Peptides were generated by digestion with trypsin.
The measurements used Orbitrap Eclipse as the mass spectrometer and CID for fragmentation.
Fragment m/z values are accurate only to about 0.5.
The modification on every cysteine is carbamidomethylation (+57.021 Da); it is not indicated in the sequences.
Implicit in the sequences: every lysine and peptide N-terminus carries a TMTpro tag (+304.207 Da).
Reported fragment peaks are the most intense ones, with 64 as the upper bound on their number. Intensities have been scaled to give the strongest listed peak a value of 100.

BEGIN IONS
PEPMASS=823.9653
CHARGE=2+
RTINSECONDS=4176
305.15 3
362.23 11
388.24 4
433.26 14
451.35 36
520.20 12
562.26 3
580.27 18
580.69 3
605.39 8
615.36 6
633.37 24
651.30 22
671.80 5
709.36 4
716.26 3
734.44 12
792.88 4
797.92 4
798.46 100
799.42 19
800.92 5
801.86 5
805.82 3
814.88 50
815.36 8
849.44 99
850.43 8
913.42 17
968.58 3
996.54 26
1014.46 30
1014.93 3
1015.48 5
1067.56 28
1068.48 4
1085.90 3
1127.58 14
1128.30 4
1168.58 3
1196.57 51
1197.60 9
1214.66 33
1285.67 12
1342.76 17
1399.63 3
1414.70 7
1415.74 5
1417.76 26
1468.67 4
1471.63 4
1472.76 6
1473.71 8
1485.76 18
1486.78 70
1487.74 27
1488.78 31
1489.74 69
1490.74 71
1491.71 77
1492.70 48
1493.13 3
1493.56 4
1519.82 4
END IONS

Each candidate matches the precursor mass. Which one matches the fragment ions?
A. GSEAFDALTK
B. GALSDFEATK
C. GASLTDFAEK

The answer is GASLTDFAEK, option C. b and y ions matched: 4 for A, 8 for B and 18 for C.

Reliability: secure
Assignments:
798.46	y4
849.44	b6
1196.57	b9
814.88	parent-18^2+
451.35	y1
1214.66	y8
1014.46	y6
1067.56	b8
996.54	b7
633.37	b4
651.30	y3
799.42	y4 isotope
580.27	y2
913.42	y5
433.26	b2
1127.58	y7
734.44	b5
1285.67	y9
520.20	b3
362.23	b1
850.43	b6 isotope
605.39	a4
615.36	b4-18
1068.48	b8 isotope
1168.58	a9
562.26	y2-18
968.58	a7